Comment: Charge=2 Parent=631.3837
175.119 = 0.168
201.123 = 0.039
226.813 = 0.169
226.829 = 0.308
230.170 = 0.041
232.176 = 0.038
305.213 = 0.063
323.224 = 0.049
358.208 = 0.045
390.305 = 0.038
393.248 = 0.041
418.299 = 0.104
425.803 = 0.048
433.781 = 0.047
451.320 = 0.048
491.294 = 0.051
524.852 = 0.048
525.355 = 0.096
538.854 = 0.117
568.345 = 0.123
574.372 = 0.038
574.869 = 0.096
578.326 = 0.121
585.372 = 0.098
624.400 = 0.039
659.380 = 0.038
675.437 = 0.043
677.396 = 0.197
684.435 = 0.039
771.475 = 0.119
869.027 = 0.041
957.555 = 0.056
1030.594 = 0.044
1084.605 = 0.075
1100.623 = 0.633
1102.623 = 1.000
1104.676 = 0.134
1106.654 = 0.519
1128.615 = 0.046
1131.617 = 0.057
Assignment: [+304.2071]-WSVPLTVR - 98%
Modifications: a TMTpro tag on the N-terminus
Theoretical neutral mass: 1260.7515 Da
Precursor mass error: +1.1 ppm
Bond coverage: 4 of 7
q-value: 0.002
Peak assignments: 175.119 [y(1)], 305.213 [cleaved tag], 358.208 [y(3)-NH3], 491.294 [b(1)], 568.345 [y(5)-NH3], 578.326 [b(2)], 585.372 [y(5)], 659.380 [b(3)-H2O], 677.396 [b(3)], 684.435 [y(6)], 771.475 [y(7)]

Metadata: Proteolysis was carried out with trypsin. Instrument = Orbitrap Fusion Lumos.